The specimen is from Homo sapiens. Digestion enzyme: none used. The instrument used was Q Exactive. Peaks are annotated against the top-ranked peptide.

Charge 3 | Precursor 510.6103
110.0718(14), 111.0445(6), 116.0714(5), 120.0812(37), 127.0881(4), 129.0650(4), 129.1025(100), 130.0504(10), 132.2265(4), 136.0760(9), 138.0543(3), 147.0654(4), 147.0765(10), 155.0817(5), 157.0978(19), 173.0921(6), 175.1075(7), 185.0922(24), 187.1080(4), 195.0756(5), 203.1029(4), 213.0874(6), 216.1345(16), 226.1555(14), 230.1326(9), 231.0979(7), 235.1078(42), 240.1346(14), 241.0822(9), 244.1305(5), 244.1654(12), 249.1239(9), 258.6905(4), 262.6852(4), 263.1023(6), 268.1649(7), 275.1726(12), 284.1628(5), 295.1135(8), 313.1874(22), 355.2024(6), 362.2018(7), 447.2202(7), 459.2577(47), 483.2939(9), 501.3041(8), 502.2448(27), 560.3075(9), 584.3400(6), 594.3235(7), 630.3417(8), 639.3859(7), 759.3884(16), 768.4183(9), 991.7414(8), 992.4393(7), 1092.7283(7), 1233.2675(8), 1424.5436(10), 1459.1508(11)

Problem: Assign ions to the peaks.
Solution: y1 +Q at 147.0765, y2 +K at 275.1726, y3 +S at 362.2018, y4 +P at 459.2577, y4++ at 230.1326, y5 +T at 560.3075, b2 +SP at 185.0922, b3 +V at 284.1628, b5 +KA at 483.2939, b7 +GV at 639.3859, b8 +E at 768.4183, y1-H2O at 129.0650, y1-NH3 at 130.0504, y3-NH3++ at 173.0921, a2 at 157.0978, PSK internal at 313.1874

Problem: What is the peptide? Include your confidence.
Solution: {"SPVKAGVETTTPSKQ": 0.99}

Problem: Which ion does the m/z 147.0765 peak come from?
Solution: m/z 147.0765 is labelled y1, which refers to the last residue (Q), charge 1+.